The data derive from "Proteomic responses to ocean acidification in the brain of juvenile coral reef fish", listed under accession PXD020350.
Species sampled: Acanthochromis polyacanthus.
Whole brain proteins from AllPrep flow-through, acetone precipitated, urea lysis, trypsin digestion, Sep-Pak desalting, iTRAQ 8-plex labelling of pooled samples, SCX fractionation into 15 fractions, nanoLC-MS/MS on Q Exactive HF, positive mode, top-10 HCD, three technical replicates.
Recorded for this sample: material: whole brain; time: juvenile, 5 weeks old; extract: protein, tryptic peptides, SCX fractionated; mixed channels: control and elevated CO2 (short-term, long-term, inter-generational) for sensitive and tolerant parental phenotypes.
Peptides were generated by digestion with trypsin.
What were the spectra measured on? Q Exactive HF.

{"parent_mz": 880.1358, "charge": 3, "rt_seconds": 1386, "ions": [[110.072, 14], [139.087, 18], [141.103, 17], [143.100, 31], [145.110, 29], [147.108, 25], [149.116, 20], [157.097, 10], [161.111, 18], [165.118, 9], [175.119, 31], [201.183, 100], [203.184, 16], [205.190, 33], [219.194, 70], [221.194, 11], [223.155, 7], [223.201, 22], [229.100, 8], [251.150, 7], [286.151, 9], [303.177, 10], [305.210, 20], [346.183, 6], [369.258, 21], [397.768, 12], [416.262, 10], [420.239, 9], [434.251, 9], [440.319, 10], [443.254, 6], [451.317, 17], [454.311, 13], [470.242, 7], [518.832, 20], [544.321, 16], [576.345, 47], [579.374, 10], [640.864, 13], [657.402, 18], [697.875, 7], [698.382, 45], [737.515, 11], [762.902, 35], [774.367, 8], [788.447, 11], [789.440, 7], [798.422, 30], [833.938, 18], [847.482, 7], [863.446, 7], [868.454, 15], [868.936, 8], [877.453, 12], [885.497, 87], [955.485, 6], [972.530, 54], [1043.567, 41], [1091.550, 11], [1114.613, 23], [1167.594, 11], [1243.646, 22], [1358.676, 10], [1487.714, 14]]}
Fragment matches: y1 +R (175.119), y2 +Q (303.177), y3 +I (416.262), y4 +Q (544.321), y5 +L (657.402), y6 +M (788.447), y7 +P (885.497), y7++ (443.254), y8 +S (972.530), y9 +A (1043.567), y10 +A (1114.613), y11 +E (1243.646), y12 +D (1358.676), y13 +E (1487.714), b1 +[iTRAQ8plex]-K[iTRAQ8plex] (737.515), b1++ (369.258), b2++ +G (397.768), b3++ +I (454.311), b4++ +E (518.832), b5++ +D (576.345), b6++ +E (640.864), b7++ +D (698.382), b8++ +E (762.902), b9++ +A (798.422), b10++ +A (833.938), b11++ +S (877.453), y2-NH3 (286.151), b11-NH3++ (868.936), int PM (229.100), int PMLQ (470.242), intact tag (305.210)
Candidate sequences:
* [iTRAQ8plex]-K[iTRAQ8plex]GIEDEDEAASPMLQIQR	99%
Modified residues: an iTRAQ 8-plex tag on the N-terminus and an iTRAQ 8-plex tag on K1; Precursor error: -1.4 ppm; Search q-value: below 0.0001; Protein: Cytoplasmic dynein 1 heavy chain 1 (A0A3Q1GM75); Location: 2390-2407; Measured neutral mass: 2637.386 Da; Residues the ladder does not order: none